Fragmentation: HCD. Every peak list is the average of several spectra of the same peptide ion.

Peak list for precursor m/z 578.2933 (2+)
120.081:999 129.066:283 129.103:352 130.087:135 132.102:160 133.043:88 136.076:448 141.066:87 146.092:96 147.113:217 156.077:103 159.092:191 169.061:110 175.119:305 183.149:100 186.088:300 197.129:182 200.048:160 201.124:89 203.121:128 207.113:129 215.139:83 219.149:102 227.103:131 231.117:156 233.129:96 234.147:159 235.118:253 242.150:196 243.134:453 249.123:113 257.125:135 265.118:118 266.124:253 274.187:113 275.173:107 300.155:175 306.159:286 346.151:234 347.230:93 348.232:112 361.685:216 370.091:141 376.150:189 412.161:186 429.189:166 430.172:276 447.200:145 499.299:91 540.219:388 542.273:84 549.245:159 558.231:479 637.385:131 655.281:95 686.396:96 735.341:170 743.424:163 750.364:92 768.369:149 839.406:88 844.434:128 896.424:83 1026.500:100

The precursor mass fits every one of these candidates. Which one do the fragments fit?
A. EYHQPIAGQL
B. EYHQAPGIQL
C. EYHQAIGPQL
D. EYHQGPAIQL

Answer: A (EYHQPIAGQL). Ion matches (b and y): 7 for A, 5 for B, 5 for C and 5 for D.

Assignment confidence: high
Peak annotations:
ion	m/z
b4	558.23
y2-17	243.13
imm(Y)	136.08
b4-18	540.22
b3	430.17
y2-18	242.15
b3-18	412.16
y3-17	300.16
internal-YHQ	429.19
y1	132.10
b6	768.37
internal-AGQ	257.13
a2	265.12
b5	655.28
b6-18	750.36
b7	839.41
b8	896.42